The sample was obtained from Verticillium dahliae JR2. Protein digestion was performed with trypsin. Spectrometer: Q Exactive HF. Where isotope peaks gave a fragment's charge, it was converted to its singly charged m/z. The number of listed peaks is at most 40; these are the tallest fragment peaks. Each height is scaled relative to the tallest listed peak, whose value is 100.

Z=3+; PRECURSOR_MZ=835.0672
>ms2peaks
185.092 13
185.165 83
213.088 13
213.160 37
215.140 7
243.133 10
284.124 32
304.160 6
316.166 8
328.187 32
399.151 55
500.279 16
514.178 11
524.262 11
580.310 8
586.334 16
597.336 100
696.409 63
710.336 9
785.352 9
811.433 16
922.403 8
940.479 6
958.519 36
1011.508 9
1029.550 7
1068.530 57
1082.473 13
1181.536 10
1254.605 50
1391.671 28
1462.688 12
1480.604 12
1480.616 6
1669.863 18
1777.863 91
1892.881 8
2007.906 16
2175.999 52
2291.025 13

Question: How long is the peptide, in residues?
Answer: It has 23 residues.

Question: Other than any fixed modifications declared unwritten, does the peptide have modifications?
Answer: The answer is no.

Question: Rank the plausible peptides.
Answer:
#1 VLDPADDPFAAHWGAEDVPPVRE (confidence 99%)

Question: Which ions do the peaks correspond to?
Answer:
y2 +RE 304.160
y4 +PV 500.279
y5 +P 597.336
y6 +V 696.409
y7 +D 811.433
y8 +E 940.479
y9 +A 1011.508
y10 +G 1068.530
y11 +W 1254.605
y12 +H 1391.671
y13 +A 1462.688
y16 +PFA 1777.863
y17 +D 1892.881
y18 +D 2007.906
y20 +PA 2175.999
y21 +D 2291.025
b2 +VL 213.160
b3 +D 328.187
y5-NH3 580.310
a2 185.165
internal-DP-CO 185.092
internal-DP 213.088
internal-DPA 284.124
internal-PFA 316.166
internal-DPAD 399.151
internal-PFAAH 524.262
internal-PFAAHW 710.336

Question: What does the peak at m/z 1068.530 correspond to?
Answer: m/z 1068.530 is labelled y10, which refers to the last 10 residues (GAEDVPPVRE), charge 1+.